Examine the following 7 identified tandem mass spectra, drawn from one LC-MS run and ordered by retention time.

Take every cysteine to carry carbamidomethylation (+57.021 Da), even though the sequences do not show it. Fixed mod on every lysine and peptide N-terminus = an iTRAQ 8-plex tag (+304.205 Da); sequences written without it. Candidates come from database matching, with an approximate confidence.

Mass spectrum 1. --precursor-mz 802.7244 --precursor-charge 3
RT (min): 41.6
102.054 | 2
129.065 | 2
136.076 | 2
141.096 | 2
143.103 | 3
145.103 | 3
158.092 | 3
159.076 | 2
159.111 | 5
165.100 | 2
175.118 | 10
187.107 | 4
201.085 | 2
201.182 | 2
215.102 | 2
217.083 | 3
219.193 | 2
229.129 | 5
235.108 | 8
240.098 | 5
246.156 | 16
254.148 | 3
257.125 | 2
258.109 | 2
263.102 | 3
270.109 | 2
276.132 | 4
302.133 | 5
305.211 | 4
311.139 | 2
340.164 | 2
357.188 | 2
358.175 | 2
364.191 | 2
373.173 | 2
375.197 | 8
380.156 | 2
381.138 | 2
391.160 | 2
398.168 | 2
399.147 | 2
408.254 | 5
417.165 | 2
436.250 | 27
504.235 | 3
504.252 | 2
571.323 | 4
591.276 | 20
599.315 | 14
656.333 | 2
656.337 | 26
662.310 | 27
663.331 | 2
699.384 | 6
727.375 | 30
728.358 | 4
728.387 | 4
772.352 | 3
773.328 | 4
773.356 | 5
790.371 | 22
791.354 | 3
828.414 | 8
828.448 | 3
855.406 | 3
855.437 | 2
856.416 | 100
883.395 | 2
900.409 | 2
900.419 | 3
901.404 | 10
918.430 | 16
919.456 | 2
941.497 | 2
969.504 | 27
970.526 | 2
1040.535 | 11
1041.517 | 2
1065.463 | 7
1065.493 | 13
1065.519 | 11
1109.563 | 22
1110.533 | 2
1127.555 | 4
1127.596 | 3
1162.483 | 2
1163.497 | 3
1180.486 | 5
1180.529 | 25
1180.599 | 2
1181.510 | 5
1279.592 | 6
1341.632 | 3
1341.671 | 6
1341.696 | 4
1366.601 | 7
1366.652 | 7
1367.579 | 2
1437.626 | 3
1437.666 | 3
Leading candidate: MYGAELASVDFQQASEEAR [99%]
Mods: only the fixed ones | Formula: C96[13C]7H160N27[15N]O36S | Calculated mass: 2405.1476 Da | Precursor mass error: +1.6 ppm | Matched intensity: 80% | From protein: Serpin domain-containing protein (SERPINB1, A0ABI7ZJH1)
Peak annotations:
m/z 856.416: b5
m/z 727.375: b4
m/z 969.504: b6
m/z 662.310: y6
m/z 436.250: b1
m/z 656.337: b3
m/z 1180.529: y10
m/z 1109.563: b8-H2O
m/z 790.371: y7
m/z 591.276: y5
m/z 918.430: y8
m/z 246.156: y2
m/z 599.315: b2
m/z 1065.493: y9
m/z 1040.535: b7
m/z 175.118: y1
m/z 901.404: y8-NH3
m/z 235.108: internal DF-CO
m/z 375.197: y3
m/z 1366.601: y12
m/z 699.384: a4
m/z 1279.592: y11
m/z 1341.671: b10
m/z 159.111: internal SV-CO
m/z 773.356: y7-NH3
m/z 229.129: y2-NH3
m/z 302.133: internal SVD
m/z 408.254: a1
m/z 240.098: internal GAE-H2O
m/z 1127.555: b8
m/z 276.132: internal FQ
m/z 571.323: a2
m/z 305.211: tag ion
m/z 187.107: internal SV
m/z 504.235: y4
m/z 158.092: y1-NH3
m/z 1163.497: y10-NH3
m/z 772.352: y7-H2O
m/z 900.419: y8-H2O
m/z 217.083: internal SE
m/z 263.102: internal DF
m/z 1437.666: y13
m/z 129.065: internal GA
m/z 391.160: internal DFQ
m/z 159.076: internal AS
m/z 257.125: internal QQ
m/z 201.085: internal AE
m/z 258.109: internal GAE
m/z 102.054: imm E
m/z 373.173: internal ASVD
m/z 357.188: y3-H2O
m/z 136.076: imm Y
m/z 215.102: internal VD
m/z 358.175: y3-NH3

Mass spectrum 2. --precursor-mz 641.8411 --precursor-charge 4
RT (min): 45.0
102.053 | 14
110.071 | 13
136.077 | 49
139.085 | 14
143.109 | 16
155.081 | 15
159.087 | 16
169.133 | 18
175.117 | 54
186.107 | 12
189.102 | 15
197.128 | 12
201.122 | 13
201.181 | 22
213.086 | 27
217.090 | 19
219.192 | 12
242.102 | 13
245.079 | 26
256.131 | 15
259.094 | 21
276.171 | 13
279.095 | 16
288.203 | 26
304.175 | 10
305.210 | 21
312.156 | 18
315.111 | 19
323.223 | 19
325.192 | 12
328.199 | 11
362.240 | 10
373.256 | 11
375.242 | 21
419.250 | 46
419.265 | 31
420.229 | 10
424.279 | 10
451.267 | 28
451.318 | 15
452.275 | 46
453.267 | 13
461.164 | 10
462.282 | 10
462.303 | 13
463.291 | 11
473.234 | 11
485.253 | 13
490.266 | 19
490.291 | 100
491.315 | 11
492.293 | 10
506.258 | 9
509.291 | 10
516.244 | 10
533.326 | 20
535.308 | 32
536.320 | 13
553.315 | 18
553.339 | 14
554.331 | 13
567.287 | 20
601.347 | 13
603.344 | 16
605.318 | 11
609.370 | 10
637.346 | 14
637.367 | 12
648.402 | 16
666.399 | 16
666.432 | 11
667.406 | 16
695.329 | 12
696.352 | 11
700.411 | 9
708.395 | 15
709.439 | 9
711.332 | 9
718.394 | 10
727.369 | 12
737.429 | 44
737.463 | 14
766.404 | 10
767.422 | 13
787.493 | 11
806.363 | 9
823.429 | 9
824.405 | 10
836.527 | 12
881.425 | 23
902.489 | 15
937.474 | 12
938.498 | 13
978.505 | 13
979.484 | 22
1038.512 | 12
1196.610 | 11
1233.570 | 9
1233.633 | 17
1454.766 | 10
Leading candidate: FTLAVSPVDPPGTPDYIDVTR [99%]
Mods: only the fixed ones | Formula: C110[13C]7H182N27[15N]O36 | Calculated mass: 2563.3477 Da | Precursor mass error: -4.8 ppm | Matched intensity: 26% | From protein: Titin (TTN, A0ABI8A553)
Peak annotations:
m/z 175.117: y1
m/z 136.077: imm Y
m/z 452.275: b1
m/z 535.308: b2-H2O
m/z 881.425: y7
m/z 375.242: y3
m/z 490.266: y4
m/z 312.156: internal PVD
m/z 1233.633: y11
m/z 603.344: y5
m/z 648.402: b3-H2O
m/z 256.131: internal PGT
m/z 553.339: b2
m/z 637.346: precursor-H2O 4+
m/z 737.463: b4
m/z 276.171: y2
m/z 978.505: y8
m/z 836.527: b5
m/z 473.234: y4-NH3
m/z 666.432: b3
m/z 424.279: a1
m/z 766.404: y6

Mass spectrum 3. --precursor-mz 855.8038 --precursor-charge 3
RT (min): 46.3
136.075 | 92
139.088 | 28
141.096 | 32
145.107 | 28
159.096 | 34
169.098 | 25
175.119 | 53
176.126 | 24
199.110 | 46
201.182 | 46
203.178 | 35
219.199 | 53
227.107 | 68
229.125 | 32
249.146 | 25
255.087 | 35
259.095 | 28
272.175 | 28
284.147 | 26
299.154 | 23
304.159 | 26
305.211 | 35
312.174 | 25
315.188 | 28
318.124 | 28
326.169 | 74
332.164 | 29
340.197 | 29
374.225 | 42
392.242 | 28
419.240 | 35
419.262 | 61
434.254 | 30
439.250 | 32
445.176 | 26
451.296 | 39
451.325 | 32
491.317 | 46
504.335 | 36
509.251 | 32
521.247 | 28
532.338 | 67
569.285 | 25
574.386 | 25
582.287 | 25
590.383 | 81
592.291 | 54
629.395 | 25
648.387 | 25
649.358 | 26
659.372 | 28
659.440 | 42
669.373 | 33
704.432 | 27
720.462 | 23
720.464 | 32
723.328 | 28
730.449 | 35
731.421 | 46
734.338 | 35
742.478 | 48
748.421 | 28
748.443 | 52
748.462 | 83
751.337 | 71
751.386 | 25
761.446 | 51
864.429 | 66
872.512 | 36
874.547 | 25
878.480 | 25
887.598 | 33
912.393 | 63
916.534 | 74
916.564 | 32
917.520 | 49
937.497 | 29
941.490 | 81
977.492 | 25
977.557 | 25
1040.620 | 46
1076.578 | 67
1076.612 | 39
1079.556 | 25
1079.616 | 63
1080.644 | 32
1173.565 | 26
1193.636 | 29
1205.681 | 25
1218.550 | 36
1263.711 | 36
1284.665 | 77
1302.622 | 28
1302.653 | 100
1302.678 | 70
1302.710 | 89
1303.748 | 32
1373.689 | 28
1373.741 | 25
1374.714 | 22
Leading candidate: SVVGTPAYLAPEVLLNQGYNR [99%]
Mods: only the fixed ones | Formula: C109[13C]7H185N30[15N]O34 | Calculated mass: 2564.3905 Da | Precursor mass error: -0.4 ppm | Matched intensity: 28% | From protein: Serine/threonine-protein kinase (PRKD2, A0ABI7YFL4)
Peak annotations:
m/z 136.075: imm Y
m/z 590.383: b3
m/z 1284.665: y11-H2O
m/z 916.534: b7
m/z 326.169: internal PEV
m/z 751.337: y6
m/z 1302.678: y11
m/z 1076.578: y9
m/z 864.429: y7
m/z 1079.616: b8
m/z 175.119: y1
m/z 748.443: b5
m/z 491.317: b2
m/z 1263.711: b10
m/z 305.211: tag ion
m/z 730.449: b5-H2O
m/z 509.251: y4
m/z 392.242: b1
m/z 629.395: b4-H2O
m/z 1373.741: y12

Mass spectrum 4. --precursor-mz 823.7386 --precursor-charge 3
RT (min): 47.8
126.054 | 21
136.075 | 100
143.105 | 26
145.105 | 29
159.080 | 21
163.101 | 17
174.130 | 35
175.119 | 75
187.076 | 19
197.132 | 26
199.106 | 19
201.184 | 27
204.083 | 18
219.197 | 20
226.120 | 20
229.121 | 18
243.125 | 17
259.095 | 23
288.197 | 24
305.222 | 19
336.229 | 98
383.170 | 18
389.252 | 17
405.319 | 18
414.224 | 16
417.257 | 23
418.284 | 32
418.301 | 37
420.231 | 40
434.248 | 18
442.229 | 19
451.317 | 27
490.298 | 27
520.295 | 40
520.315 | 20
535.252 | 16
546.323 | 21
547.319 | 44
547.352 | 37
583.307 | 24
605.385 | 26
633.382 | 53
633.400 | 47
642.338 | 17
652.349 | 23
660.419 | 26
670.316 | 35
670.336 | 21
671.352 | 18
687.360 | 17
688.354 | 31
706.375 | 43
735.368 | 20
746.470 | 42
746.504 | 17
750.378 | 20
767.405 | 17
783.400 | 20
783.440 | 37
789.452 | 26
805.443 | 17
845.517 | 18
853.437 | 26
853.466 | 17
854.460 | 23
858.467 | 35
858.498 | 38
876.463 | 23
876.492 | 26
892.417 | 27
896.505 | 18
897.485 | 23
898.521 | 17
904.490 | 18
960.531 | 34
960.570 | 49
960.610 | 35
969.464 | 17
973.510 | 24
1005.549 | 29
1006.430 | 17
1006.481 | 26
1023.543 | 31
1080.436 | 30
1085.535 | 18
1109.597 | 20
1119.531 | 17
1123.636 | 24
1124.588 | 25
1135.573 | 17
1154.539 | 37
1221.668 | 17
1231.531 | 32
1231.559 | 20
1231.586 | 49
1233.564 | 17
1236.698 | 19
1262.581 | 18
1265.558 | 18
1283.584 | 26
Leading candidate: IEIESFYEGEDFSETLTR [99%]
Mods: only the fixed ones | Formula: C103[13C]7H165N24[15N]O39 | Calculated mass: 2468.1902 Da | Precursor mass error: +1.5 ppm | Matched intensity: 21% | From protein: 78 kDa glucose-regulated protein (HSPA5, A0ABI7ZXH2)
Peak annotations:
m/z 136.075: imm Y
m/z 175.119: y1
m/z 706.375: y6
m/z 858.498: b5-H2O
m/z 418.301: b1
m/z 1154.539: y10
m/z 688.354: y6-H2O
m/z 1005.549: b6-H2O
m/z 490.298: y4
m/z 660.419: b3
m/z 1283.584: y11
m/z 789.452: b4
m/z 853.437: y7
m/z 876.492: b5
m/z 1265.558: y11-H2O
m/z 389.252: y3

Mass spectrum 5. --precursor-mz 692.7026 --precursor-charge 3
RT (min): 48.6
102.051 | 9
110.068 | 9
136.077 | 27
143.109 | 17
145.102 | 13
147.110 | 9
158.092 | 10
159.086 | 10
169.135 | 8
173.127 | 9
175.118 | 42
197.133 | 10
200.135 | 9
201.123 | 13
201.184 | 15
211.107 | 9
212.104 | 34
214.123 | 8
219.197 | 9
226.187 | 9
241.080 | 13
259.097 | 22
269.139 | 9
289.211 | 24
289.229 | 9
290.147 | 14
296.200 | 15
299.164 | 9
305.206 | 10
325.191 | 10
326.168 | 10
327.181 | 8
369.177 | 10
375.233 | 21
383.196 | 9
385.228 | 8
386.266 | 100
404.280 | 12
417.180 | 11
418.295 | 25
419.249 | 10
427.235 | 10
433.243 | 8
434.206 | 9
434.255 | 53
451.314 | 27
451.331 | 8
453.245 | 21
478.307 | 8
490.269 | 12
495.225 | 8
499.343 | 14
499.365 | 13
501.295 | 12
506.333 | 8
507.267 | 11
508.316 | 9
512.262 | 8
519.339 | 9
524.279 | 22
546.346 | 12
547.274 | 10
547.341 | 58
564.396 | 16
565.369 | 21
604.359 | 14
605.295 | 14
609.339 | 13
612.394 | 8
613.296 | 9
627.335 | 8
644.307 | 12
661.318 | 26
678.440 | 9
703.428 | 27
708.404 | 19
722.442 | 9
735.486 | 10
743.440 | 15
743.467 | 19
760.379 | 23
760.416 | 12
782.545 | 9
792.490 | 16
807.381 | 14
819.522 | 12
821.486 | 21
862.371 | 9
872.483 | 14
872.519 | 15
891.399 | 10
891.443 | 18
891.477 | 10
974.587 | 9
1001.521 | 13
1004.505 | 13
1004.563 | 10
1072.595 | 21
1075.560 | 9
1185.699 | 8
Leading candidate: ELPVEEALMVNLGSDR [99%]
Mods: only the fixed ones | Formula: C82[13C]7H150N23[15N]O30S | Calculated mass: 2075.0876 Da | Precursor mass error: -0.8 ppm | Matched intensity: 23% | From protein: UDENN domain-containing protein (DENND2B, A0ABI7XDP6)
Peak annotations:
m/z 547.341: b2
m/z 434.255: b1
m/z 175.118: y1
m/z 661.318: y6
m/z 1072.595: b7
m/z 743.467: b4
m/z 891.443: y8
m/z 872.519: b5
m/z 290.147: y2
m/z 1004.505: y9
m/z 644.307: y6-NH3
m/z 417.180: y4-NH3
m/z 158.092: y1-NH3
m/z 547.274: y5
m/z 434.206: y4
m/z 519.339: a2
m/z 1075.560: y10

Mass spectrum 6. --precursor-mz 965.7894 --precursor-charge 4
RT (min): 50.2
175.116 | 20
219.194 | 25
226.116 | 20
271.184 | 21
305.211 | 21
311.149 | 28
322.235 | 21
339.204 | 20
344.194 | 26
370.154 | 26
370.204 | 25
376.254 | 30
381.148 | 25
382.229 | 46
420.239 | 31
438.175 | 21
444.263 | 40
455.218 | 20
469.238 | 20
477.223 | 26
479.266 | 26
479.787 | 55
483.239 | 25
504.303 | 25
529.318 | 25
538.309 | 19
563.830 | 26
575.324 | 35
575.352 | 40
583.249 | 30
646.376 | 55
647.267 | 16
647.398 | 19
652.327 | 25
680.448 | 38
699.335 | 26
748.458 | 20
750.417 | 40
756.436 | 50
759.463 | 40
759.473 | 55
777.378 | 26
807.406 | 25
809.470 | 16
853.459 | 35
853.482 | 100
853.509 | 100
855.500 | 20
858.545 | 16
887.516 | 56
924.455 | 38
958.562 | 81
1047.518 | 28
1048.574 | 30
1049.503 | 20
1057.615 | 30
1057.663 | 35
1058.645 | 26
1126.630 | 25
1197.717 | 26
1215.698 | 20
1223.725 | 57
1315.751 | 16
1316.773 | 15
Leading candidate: AQAALQAVSAVQSGSLALPGAPTNEGTVIPGQSPVLR [90%]
Mods: only the fixed ones | Formula: C161[13C]7H283N48[15N]O54 | Calculated mass: 3859.1110 Da | Precursor mass error: +4.5 ppm | Matched intensity: 34% | From protein: RRM domain-containing protein (PTBP3, A0ABI7WFX2)
Peak annotations:
m/z 853.482: y8
m/z 958.562: b7
m/z 1223.725: y12
m/z 887.516: b6
m/z 646.376: b4
m/z 756.436: y7
m/z 759.463: b5
m/z 575.352: b3
m/z 575.324: y11-NH3 2+
m/z 376.254: b1
m/z 1057.615: b8
m/z 370.204: y7-NH3 2+
m/z 504.303: b2
m/z 305.211: tag ion
m/z 175.116: y1
m/z 226.116: internal PGA
m/z 1215.698: b10

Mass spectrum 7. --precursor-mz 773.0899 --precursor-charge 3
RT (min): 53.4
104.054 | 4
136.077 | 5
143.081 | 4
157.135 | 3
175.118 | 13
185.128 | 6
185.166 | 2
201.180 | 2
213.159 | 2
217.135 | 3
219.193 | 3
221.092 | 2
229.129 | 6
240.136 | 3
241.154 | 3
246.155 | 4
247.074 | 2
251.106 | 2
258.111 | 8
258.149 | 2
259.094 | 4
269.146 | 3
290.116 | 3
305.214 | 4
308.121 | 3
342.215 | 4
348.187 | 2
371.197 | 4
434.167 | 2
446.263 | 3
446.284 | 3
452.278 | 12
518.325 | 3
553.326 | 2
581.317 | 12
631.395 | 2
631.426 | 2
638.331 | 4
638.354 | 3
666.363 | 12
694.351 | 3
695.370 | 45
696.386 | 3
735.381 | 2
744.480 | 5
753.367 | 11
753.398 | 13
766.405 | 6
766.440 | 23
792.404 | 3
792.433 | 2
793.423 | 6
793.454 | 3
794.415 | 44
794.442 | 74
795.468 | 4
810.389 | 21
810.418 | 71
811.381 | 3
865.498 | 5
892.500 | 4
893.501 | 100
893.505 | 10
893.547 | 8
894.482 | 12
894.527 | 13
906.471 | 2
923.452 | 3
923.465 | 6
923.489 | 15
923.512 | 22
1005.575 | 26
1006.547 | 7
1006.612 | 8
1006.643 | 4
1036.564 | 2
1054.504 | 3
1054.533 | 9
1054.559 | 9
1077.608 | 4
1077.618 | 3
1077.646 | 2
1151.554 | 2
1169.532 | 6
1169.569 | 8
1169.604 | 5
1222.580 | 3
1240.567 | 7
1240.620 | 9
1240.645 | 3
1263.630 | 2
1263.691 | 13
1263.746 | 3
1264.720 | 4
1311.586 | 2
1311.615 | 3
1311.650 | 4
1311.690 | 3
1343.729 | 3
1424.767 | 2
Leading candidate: FEGGVVIAADMLGSYGSLAR [90%]
Mods: only the fixed ones | Formula: C96[13C]7H165N26[15N]O31S | Calculated mass: 2316.2091 Da | Precursor mass error: +16.7 ppm | Matched intensity: 49% | From protein: Proteasome subunit beta (PSMB4, A0ABI7Z798)
Peak annotations:
m/z 794.442: b5
m/z 810.418: y8
m/z 695.370: b4
m/z 766.440: a5
m/z 923.489: y9
m/z 753.398: y7
m/z 175.118: y1
m/z 1263.691: b10
m/z 666.363: y6
m/z 452.278: b1
m/z 581.317: b2
m/z 893.505: b6
m/z 1240.620: y12
m/z 1054.533: y10
m/z 1169.569: y11
m/z 258.111: internal AAD
m/z 185.128: internal IA
m/z 229.129: y2-NH3
m/z 136.077: imm Y
m/z 246.155: y2
m/z 104.054: imm M
m/z 143.081: internal AA
m/z 305.214: tag ion
m/z 342.215: y3-NH3
m/z 1311.650: y13
m/z 1077.618: b8
m/z 638.354: b3
m/z 446.263: y4
m/z 157.135: internal IA-CO
m/z 792.404: y8-H2O
m/z 1222.580: y12-H2O
m/z 553.326: a2
m/z 213.159: internal VI
m/z 221.092: internal YG
m/z 185.166: internal VI-CO
m/z 247.074: internal DM
m/z 906.471: y9-NH3
m/z 735.381: y7-H2O
m/z 1151.554: y11-H2O

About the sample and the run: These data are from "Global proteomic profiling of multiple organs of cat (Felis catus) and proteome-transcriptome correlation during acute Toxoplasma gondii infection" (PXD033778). Sample species: Felis catus. Recorded for this sample: time: 7 days post-infection. The digesting enzyme was trypsin. The instrument was TripleTOF 5600.